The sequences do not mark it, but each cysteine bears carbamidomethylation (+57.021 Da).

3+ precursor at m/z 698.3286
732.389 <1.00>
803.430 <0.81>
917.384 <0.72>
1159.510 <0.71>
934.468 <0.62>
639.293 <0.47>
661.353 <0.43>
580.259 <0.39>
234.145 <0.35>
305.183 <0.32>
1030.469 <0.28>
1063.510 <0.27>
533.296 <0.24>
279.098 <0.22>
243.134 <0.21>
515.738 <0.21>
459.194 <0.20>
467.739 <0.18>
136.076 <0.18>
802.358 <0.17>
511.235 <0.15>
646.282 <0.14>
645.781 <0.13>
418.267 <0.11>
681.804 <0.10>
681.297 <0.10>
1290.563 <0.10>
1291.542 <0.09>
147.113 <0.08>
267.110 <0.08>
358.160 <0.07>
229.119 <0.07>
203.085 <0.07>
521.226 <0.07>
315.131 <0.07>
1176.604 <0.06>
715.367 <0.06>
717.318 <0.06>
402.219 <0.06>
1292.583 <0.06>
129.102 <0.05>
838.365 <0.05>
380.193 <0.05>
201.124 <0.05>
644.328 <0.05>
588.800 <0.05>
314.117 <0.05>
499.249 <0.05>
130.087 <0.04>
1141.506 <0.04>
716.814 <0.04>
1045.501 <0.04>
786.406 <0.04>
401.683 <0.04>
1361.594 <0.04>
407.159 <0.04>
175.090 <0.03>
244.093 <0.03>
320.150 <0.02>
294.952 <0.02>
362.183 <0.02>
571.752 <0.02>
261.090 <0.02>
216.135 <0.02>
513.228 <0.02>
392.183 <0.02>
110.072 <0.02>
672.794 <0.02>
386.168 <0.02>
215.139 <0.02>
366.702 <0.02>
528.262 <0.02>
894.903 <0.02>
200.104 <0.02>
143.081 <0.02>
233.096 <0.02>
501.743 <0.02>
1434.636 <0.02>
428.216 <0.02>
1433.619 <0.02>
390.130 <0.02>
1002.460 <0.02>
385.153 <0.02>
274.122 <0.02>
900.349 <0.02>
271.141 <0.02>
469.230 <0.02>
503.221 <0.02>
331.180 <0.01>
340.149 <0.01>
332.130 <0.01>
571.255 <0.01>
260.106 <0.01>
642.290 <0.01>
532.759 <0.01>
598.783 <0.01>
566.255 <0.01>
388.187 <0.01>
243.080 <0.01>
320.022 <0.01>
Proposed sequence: HELMQYDLEMAAQDLASK
Confidence in the match: 0.99
Not ruled out: nothing close
PTMs: none; Chemical formula: C89H141N23O31S2; Calculated monoisotopic mass: 2091.9605 Da; Intensity explained: 96%; Organism: Homo sapiens; Measured neutral mass: 2091.964 Da; Stretches of unproven order: H1-E2
Assigned peaks: 147.113: y1, 234.145: y2, 305.183: y3, 418.267: y4, 533.296: y5, 661.353: y6, 331.180: y6 2+, 732.389: y7, 366.702: y7 2+, 803.430: y8, 402.219: y8 2+, 934.468: y9, 467.739: y9 2+, 1063.510: y10, 1176.604: y11, 588.800: y11 2+, 267.110: b2, 380.193: b3, 511.235: b4, 639.293: b5, 320.150: b5 2+, 802.358: b6, 401.683: b6 2+, 917.384: b7, 459.194: b7 2+, 1030.469: b8, 515.738: b8 2+, 1159.510: b9, 580.259: b9 2+, 1290.563: b10, 645.781: b10 2+, 1361.594: b11, 681.297: b11 2+, 716.814: b12 2+, 838.365: b14 2+, 894.903: b15 2+, 129.102: y1-H2O, 130.087: y1-NH3, 216.135: y2-H2O, 201.124: y4-NH3 2+, 644.328: y6-NH3, 715.367: y7-NH3, 786.406: y8-NH3, 1045.501: y10-H2O, 362.183: b3-H2O, 900.349: b7-NH3, 1141.506: b9-H2O, 571.255: b9-H2O 2+, 571.752: b9-NH3 2+, 143.081: int. AA, 175.090: int. MA-CO, 200.104: int. AQ, 203.085: int. MA, 215.139: int. EL-CO, 229.119: int. DL, 233.096: int. EM-CO, 243.080: int. EM-H2O, 243.134: int. EL, 244.093: int. QD, 260.106: int. MQ, 261.090: int. EM, 271.141: int. AAQ, 274.122: int. MAA, 279.098: int. YD, 314.117: int. EMA-H2O, 315.131: int. AQD, 332.130: int. EMA, 340.149: int. DLE-H2O, 358.160: int. DLE, 386.168: int. AAQD, 392.183: int. YDL, 407.159: int. QYD, 428.216: int. AQDL, 521.226: int. YDLE, 110.072: immonium H, 136.076: immonium Y, 646.282: b10 2+ iso1, 681.804: b11 2+ iso1, 717.318: b12 2+ iso1

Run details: The specimen is from Homo sapiens. Cleavage enzyme: trypsin. Fragmentation technique: HCD.